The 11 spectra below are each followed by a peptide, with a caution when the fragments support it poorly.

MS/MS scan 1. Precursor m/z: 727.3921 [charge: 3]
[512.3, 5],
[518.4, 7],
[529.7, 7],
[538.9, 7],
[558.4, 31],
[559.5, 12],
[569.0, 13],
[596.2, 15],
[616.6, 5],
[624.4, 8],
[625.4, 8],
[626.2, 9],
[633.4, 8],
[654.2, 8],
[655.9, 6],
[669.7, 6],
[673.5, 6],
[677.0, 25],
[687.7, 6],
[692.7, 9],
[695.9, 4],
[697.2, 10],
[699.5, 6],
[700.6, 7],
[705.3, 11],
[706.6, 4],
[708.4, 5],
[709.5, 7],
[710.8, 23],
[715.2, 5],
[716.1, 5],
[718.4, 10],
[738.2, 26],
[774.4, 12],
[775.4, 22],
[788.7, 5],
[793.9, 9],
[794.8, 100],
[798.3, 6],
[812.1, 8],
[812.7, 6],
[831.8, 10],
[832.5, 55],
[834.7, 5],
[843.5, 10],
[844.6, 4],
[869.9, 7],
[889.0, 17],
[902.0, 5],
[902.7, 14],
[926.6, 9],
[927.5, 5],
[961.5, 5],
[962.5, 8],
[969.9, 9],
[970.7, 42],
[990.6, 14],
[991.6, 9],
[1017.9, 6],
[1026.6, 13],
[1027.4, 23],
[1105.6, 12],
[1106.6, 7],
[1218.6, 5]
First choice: KLYLN[Deamidated]SNKLDFDGLPSGIGK, probable, 90%; alternatively KLYLNSN[Deamidated]KLDFDGLPSGIGK, unlikely, 10%
The site of the modification is ambiguous.
Molecular formula: C99H158N24O31; Precursor error: +0.9 ppm; Matched intensity: 25%; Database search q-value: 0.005; Precursor neutral mass: 2179.154 Da
Interpreted peaks under the best match:
ion	m/z
b4	518.4
y6	558.4
y6 iso1	559.5
b10(2+)	596.2
b5	633.4
y15(2+)	774.4
b14(2+)	812.1
y16(2+)	831.8
b7	834.7
y9	843.5
y9 iso1	844.6
b8	962.5
y18(2+)	969.9
y10	990.6
y10 iso1	991.6
y19(2+)	1026.6
y11	1105.6
y11 iso1	1106.6
y12	1218.6

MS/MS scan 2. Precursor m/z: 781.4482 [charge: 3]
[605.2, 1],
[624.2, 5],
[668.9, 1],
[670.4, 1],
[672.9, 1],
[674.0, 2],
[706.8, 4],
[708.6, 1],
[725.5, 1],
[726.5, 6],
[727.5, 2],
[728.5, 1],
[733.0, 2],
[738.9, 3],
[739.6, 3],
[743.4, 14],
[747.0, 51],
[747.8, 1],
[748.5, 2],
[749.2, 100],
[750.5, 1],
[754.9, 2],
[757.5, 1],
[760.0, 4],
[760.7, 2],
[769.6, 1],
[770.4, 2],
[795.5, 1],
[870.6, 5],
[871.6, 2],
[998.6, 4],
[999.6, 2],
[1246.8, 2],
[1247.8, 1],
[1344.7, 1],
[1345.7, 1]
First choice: RTPTTLSIKPLGAIS[Phospho]PVLNRK, probable, 90%
Molecular formula: C101H181N30O31P; Precursor error: -0.8 ppm; Matched intensity: 56%; Precursor neutral mass: 2341.323 Da
Interpreted peaks:
ion	m/z
y6	726.5
y6 iso1	727.5
b20(3+)	733.0
b7-H2O	739.6
parent-H3PO4(3+)	749.2
b15-H3PO4(2+)	760.0
b8	870.6
b8 iso1	871.6
b9	998.6
b9 iso1	999.6
y12-H3PO4	1246.8

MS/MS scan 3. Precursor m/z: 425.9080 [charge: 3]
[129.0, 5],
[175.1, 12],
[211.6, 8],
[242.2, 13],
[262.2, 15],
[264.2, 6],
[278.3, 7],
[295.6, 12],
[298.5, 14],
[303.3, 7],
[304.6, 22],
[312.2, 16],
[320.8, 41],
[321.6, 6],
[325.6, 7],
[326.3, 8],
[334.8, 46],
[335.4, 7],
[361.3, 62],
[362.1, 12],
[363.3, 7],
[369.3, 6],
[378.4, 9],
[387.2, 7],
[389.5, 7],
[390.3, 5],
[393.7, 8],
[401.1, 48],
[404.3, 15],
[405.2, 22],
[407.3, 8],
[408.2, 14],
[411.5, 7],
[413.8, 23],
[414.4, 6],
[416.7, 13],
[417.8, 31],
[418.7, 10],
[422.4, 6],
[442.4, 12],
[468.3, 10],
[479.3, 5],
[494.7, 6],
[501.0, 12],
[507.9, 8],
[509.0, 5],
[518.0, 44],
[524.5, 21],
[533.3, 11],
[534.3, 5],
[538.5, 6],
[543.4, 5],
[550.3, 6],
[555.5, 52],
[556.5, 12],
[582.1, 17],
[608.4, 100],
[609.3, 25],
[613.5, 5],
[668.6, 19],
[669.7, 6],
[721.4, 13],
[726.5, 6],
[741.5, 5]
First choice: LKVTLLE[Carbamidomethyl]C[Carbamidomethyl]SR, probable, 90%
Molecular formula: C54H98N16O17S; Precursor error: +0.4 ppm; Matched intensity: 55%; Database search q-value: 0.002; Precursor neutral mass: 1274.702 Da
Interpreted peaks:
ion	m/z
y1	175.1
b2	242.2
y2	262.2
b5(2+)	278.3
b6(2+)	334.8
y5(2+)	361.3
y3-H2O	404.3
y3-NH3	405.2
y6(2+)	417.8
y3	422.4
b4	442.4
y7(2+)	468.3
b8(2+)	507.9
y8(2+)	518.0
b5	555.5
b5 iso1	556.5
y9(2+)	582.1
y4	608.4
y4 iso1	609.3
b6	668.6
b6 iso1	669.7
y5	721.4

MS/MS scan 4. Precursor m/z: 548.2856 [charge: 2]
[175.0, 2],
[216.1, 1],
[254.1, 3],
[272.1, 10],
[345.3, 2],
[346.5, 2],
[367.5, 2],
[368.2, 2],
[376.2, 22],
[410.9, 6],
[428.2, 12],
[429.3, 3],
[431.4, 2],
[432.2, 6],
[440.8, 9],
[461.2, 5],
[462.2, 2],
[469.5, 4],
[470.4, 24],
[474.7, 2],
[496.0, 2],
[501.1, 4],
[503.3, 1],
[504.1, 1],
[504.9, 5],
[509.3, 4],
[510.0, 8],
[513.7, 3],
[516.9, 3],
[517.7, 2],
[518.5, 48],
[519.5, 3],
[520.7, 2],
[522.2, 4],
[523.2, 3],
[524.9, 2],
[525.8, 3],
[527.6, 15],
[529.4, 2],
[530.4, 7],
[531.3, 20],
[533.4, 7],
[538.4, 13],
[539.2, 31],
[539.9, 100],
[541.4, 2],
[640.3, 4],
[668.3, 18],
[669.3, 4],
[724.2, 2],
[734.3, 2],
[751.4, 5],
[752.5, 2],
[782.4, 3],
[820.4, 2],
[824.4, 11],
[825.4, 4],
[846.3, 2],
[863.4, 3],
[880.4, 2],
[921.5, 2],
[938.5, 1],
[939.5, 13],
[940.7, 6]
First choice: SKEH[Carbamidomethyl]ERPR, likely, 75%; alternatively none of these, unlikely, 25%
Precursor neutral mass: 1094.557 Da
Interpreted peaks:
ion	m/z
y1	175.0
y2-H2O	254.1
y2	272.1
b3	345.3
y5(2+)	376.2
y3	428.2
y3 iso1	429.3
y6(2+)	440.8
y7(2+)	504.9
b4-NH3	522.2
a5	640.3
b5	668.3
b5 iso1	669.3
y5	751.4
y5 iso1	752.5
b6	824.4
b6 iso1	825.4
y6-NH3	863.4
b7	921.5

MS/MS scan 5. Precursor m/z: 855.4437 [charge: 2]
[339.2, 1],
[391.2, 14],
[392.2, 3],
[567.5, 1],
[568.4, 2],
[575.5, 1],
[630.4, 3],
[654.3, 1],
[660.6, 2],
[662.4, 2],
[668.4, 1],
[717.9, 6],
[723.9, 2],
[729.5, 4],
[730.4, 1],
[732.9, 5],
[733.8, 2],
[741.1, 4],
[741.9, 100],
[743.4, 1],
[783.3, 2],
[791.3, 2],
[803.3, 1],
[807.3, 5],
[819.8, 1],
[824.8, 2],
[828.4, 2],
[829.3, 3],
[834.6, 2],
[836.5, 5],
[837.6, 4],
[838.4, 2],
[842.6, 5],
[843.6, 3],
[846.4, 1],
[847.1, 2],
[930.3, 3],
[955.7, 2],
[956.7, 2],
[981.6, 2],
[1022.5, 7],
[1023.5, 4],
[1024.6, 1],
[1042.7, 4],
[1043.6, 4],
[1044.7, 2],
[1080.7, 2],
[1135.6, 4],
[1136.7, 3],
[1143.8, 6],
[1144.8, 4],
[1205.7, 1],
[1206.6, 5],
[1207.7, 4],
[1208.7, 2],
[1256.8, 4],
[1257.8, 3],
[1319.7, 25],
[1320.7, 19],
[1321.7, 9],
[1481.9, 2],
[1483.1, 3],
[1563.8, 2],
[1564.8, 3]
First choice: YLNIALWC[Propionamide]RDPFK, likely, 70%; alternatively none of these, unlikely, 30%
Precursor neutral mass: 1708.873 Da
Interpreted peaks:
ion	m/z
b3 or y3	391.2
y5	662.4
y6	836.5
y7	1022.5
y7 iso1	1023.5
y8	1135.6
y8 iso1	1136.7
y9	1206.6
y9 iso1	1207.7
y10 or b10	1319.7

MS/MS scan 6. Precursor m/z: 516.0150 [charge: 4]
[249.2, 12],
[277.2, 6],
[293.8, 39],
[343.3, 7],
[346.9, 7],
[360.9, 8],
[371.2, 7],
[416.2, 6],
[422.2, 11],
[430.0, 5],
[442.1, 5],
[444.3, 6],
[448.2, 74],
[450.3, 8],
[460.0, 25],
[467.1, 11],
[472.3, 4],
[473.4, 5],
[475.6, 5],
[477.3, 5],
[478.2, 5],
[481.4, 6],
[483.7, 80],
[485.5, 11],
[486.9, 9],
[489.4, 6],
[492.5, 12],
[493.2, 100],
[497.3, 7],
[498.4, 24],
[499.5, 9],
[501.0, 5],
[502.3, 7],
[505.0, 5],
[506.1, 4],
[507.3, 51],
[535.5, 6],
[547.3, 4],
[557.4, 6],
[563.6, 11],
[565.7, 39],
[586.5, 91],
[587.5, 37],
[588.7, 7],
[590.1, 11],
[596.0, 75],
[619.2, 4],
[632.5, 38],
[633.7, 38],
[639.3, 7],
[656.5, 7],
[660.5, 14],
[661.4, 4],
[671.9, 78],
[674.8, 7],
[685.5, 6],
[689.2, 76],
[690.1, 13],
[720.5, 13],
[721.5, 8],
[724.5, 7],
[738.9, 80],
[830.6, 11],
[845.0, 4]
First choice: YLKEGEPDH[Carbamidomethyl]HIVPNVEK, unlikely, 35%; alternatively YLKEGEPDHH[Carbamidomethyl]IVPNVEK, unlikely, 30%; alternatively YLKEGEPD[Carbamidomethyl]HHIVPNVEK, unlikely, 5%; alternatively none of these, unlikely, 30%
The site of the modification is ambiguous.
Precursor neutral mass: 2060.031 Da
Interpreted peaks under the best match:
ion	m/z
a2	249.2
b2	277.2
y5(2+)	293.8
b6(2+)	360.9
b10(3+)	422.2
y11(3+)	448.2
b8(2+)	467.1
y4-NH3	472.3
y9(2+)	565.7
y5	586.5
y5 iso1	587.5
b15(3+) or y15(3+)	596.0
b10(2+)	632.5
y16(3+)	633.7
y6	685.5
b11(2+)	689.2
b6	720.5
b6 iso1	721.5
b12(2+)	738.9

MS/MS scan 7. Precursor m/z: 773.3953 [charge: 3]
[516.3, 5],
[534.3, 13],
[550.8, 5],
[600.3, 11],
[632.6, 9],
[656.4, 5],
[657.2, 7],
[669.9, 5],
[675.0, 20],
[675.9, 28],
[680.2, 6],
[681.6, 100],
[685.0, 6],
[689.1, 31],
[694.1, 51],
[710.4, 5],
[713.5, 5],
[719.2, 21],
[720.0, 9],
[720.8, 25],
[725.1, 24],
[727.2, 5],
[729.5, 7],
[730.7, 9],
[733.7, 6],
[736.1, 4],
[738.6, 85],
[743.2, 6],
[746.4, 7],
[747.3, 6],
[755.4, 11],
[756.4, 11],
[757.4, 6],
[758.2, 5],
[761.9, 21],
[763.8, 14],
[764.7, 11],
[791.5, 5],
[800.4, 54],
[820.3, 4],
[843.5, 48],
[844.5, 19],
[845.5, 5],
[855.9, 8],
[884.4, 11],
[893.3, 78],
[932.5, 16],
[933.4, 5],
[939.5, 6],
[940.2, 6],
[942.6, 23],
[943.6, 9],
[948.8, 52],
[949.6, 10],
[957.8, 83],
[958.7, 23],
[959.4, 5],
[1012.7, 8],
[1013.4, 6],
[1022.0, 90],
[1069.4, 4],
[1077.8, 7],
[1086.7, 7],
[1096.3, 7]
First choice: YLKEGEPDHH[Carbamidomethyl]IVPNVEKEK, possible, 45%; alternatively YLKEGEPDH[Carbamidomethyl]HIVPNVEKEK, unlikely, 30%; alternatively none of these, unlikely, 25%
The site of the modification is ambiguous.
Precursor neutral mass: 2317.164 Da
Interpreted peaks under the best match:
ion	m/z
b4	534.3
b10(2+)	632.6
y17(3+) or b17(3+)	681.6
b11(2+)	689.1
y11(2+)	694.1
b12(2+)	738.6
y6	746.4
y7	843.5
y7 iso1	844.5
y15(2+) or b15(2+)	893.3
b8	932.5
b8 iso1	933.4
y8	942.6
y8 iso1	943.6
y16(2+) or b16(2+)	957.8
b18(2+)	1086.7

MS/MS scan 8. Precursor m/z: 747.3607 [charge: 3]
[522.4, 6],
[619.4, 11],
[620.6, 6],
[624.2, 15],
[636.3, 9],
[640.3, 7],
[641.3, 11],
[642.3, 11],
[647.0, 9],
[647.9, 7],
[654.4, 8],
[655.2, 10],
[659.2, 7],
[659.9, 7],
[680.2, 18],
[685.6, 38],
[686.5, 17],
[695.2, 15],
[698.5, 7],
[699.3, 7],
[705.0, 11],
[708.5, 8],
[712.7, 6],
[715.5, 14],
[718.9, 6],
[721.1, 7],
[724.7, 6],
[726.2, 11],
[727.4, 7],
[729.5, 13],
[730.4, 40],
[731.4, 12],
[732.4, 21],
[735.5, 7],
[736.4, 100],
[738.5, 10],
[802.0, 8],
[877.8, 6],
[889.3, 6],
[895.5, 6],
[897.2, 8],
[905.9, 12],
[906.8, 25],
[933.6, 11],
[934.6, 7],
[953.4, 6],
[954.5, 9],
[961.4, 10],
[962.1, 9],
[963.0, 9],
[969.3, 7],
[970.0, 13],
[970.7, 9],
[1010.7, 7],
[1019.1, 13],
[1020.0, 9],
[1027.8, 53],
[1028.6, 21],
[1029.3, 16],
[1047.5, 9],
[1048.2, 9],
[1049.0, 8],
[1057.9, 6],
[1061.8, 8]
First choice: SVDQGEDVAAGKQSSAKQEGVK plus a sodium ion in place of a proton (+21.982 Da), site not determined, probable, 90%
Precursor neutral mass: 2239.060 Da
Interpreted peaks:
ion	m/z
y12(2+)	624.2
b13(2+)	654.4
y20(3+)	685.6
y14(2+)	695.2
y16(2+)	802.0
y18(2+)	905.9
y9	933.6
y9 iso1	934.6
y20(2+)	1027.8
b21(2+)	1047.5

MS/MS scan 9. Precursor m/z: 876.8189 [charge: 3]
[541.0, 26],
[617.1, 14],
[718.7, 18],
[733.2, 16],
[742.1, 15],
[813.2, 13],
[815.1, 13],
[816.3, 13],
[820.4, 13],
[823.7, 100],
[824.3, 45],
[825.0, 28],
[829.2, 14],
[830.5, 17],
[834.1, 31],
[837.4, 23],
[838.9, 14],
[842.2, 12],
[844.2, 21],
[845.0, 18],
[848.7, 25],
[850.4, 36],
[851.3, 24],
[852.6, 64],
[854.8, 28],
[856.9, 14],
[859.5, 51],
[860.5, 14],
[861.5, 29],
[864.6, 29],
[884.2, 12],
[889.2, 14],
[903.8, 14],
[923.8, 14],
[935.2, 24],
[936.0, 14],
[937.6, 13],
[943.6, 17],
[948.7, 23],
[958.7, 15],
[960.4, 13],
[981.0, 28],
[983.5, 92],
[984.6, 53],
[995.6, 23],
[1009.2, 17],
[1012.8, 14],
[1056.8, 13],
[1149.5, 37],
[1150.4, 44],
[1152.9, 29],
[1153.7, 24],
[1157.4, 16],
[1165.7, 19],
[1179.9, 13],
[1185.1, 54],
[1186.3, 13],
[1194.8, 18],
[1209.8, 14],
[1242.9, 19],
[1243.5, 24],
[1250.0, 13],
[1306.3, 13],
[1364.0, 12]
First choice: no confident match
Precursor neutral mass: 2627.435 Da

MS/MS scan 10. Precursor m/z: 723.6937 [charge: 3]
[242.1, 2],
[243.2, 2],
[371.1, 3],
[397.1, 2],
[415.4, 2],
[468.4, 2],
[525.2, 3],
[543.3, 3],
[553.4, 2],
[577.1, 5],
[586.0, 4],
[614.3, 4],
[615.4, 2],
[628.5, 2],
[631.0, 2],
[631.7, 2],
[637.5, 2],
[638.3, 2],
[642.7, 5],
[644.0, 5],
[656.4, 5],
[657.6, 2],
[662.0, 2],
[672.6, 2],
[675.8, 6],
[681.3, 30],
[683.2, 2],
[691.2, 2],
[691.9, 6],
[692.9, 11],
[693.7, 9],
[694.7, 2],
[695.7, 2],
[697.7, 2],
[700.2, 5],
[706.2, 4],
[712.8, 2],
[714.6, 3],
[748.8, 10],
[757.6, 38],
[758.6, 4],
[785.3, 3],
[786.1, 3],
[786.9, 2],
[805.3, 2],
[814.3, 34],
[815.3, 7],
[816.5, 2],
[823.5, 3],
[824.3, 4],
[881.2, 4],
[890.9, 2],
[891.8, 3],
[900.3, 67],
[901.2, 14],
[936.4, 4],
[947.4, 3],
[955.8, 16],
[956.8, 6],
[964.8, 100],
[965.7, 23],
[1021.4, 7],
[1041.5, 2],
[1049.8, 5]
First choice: AGIED[Carbamidomethyl]IETLENLSLDQHSK, likely, 75%; alternatively AGIE[Carbamidomethyl]DIETLENLSLDQHSK, unlikely, 10%; alternatively none of these, unlikely, 15%
The site of the modification is ambiguous.
Precursor neutral mass: 2168.059 Da
Interpreted peaks under the best match:
ion	m/z
b5-H2O	525.2
b5	543.3
y10(2+)	586.0
y5	614.3
y5 iso1	615.4
b6	656.4
y17(3+)	681.3
y12(2+)	692.9
y13-H2O(2+) or y13-NH3(2+)	748.8
y13(2+)	757.6
b7	785.3
y7 or y14(2+)	814.3
y15(2+) or b16(2+)	900.3
y16-H2O(2+) or y16-NH3(2+)	955.8
y16(2+)	964.8
y9	1041.5
y18(2+)	1049.8

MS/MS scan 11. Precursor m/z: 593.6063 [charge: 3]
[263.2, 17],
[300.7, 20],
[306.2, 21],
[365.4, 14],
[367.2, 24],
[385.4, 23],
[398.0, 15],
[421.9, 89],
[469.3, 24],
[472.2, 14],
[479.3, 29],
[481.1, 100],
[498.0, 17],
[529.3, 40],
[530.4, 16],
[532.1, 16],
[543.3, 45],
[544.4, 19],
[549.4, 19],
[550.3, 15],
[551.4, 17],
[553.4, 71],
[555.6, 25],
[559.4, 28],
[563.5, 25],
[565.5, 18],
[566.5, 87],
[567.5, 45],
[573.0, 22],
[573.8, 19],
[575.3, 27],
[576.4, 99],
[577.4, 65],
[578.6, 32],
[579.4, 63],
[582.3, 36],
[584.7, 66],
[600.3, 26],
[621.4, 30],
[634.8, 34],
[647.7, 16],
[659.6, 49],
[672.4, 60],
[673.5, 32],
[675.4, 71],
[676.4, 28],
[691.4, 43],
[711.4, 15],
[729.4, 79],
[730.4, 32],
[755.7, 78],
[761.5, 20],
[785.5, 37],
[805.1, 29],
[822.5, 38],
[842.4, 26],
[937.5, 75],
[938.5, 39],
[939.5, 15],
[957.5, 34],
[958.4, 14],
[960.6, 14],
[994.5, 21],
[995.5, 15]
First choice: TRASC[Carbamidomethyl]VFDIEAC[Carbamidomethyl]H[Carbamidomethyl]R, likely, 65%; alternatively TRASC[Carbamidomethyl]VFDIE[Carbamidomethyl]AC[Carbamidomethyl]HR, unlikely, 5%; alternatively none of these, unlikely, 30%
The site of the modification is ambiguous.
Precursor neutral mass: 1777.797 Da
Interpreted peaks under the best match:
ion	m/z
y4(2+)	300.7
y5(2+)	365.4
y6(2+)	421.9
b8(2+)	469.3
y7(2+)	479.3
y3	529.3
y3 iso1	530.4
b5	576.4
y4-H2O	582.3
y4	600.3
b6	675.4
b6 iso1	676.4
y5-H2O	711.4
y5	729.4
y5 iso1	730.4
y12(2+)	761.5
b7	822.5
y6	842.4
b8	937.5
b8 iso1	938.5
y7	957.5
y7 iso1	958.4

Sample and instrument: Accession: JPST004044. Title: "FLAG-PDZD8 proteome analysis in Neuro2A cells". Taxon: Mus musculus. The study identifies proteins that associate with PDZD8 in mouse neuroblastoma Neuro2A cells. FLAG-PDZD8 complexes were immunopurified from cells stably expressing FLAG-PDZD8 or a control vector, and peptides found in the control were subtracted to define PDZD8 interactors. The digest was prepared with trypsin. Acquired on LTQ Orbitrap. Expect fragment mass errors of up to 0.5 m/z.